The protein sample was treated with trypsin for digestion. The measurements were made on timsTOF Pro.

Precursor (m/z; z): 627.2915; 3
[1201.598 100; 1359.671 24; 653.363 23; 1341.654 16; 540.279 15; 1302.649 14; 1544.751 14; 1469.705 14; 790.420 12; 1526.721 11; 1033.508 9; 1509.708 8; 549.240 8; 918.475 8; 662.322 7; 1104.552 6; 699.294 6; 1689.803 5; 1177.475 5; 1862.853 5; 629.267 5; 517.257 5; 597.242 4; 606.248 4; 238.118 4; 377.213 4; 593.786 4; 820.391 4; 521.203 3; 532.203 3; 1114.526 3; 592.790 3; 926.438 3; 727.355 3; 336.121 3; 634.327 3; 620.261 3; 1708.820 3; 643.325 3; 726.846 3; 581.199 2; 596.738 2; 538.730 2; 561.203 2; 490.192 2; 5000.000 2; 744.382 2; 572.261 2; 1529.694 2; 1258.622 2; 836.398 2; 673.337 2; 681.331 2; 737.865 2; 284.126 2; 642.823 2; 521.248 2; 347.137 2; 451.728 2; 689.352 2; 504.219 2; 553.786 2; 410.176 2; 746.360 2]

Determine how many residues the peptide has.
The peptide has 17 residues.

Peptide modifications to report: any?
No, nothing to report.

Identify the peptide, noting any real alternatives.
GDYGQGTPADQHLYTTR 99%

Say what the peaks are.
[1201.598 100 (y10); 1359.671 24 (y12); 653.363 23 (y5); 1341.654 16 (y12-H2O); 540.279 15 (y4); 1302.649 14 (y11); 1544.751 14 (y14); 1469.705 14 (y13-H2O); 790.420 12 (y6); 1526.721 11 (y14-H2O); 1033.508 9 (y8); 1509.708 8 (?); 549.240 8 (PADQH internal); 918.475 8 (y7); 662.322 7 (PADQHL internal); 1104.552 6 (y9); 699.294 6 (?); 1689.803 5 (y15-H2O); 1177.475 5 (?); 1862.853 5 (?); 629.267 5 (?); 517.257 5 (y8^2+); 597.242 4 (?); 606.248 4 (?); 238.118 4 (?); 377.213 4 (y3); 593.786 4 (?); 820.391 4 (?); 521.203 3 (b5); 532.203 3 (?); 1114.526 3 (?); 592.790 3 (y10-NH3^2+); 926.438 3 (?); 727.355 3 (?); 336.121 3 (b3); 634.327 3 (?); 620.261 3 (?); 1708.820 3 (?); 643.325 3 (y11-H2O^2+ isotope); 726.846 3 (?); 581.199 2 (?); 596.738 2 (?); 538.730 2 (?); 561.203 2 (b6-NH3); 490.192 2 (?); 5000.000 2 (?); 744.382 2 (?); 572.261 2 (?); 1529.694 2 (?); 1258.622 2 (?); 836.398 2 (?); 673.337 2 (?); 681.331 2 (?); 737.865 2 (?); 284.126 2 (PAD internal); 642.823 2 (y11-H2O^2+); 521.248 2 (?); 347.137 2 (?); 451.728 2 (?); 689.352 2 (?); 504.219 2 (?); 553.786 2 (?); 410.176 2 (?); 746.360 2 (?)]

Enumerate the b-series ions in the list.
b3 and b5.

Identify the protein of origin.
MICOS complex subunit (OXD698_LOCUS22688, A0A819FZF1, Adineta steineri), residues 653 to 669 (other genes whose proteins hold it: 3).